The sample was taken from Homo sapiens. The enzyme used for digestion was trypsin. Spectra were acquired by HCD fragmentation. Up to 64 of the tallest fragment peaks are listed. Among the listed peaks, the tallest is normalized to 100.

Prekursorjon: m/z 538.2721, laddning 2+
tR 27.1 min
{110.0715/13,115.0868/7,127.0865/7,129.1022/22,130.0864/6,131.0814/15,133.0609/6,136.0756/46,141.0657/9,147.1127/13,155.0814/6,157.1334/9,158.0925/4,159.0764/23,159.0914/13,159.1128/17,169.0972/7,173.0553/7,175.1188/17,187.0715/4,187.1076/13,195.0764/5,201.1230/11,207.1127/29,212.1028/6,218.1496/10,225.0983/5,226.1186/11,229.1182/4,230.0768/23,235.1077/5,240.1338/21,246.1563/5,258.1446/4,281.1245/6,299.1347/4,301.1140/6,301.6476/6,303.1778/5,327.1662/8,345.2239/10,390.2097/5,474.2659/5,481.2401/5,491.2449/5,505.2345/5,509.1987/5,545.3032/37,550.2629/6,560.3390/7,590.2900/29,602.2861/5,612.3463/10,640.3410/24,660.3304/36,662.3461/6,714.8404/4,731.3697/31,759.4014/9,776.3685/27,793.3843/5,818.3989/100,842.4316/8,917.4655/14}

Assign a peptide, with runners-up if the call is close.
{"ASVSADAEVAR": "very high"}

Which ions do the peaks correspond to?
y(1)	175.1188
y(2)	246.1563
y(3)	345.2239
y(4)	474.2659
y(5)	545.3032
y(6)	660.3304
y(7)	731.3697
y(8)	818.3989
y(9)	917.4655
b(2)	159.0764
b(3)	258.1446
y(1)-NH3	158.0925
b(2)-H2O	141.0657
b(3)-H2O	240.1338
b(4)-H2O	327.1662
a(2)	131.0814
int. SV-CO	159.1128
int. SV-H2O	169.0972
int. AD	187.0715
int. SV	187.1076
int. EV-CO	201.1230
int. EV	229.1182

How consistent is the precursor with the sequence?
Error -0.8 ppm vs. calculated m/z 538.2726.

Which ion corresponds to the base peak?
m/z 818.3989: y(8), the last 8 residues (SADAEVAR), charge 1+.

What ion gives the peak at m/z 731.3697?
Ion: y(7). m/z: 731.3697. Corresponds to the last 7 residues (ADAEVAR), charge 1+.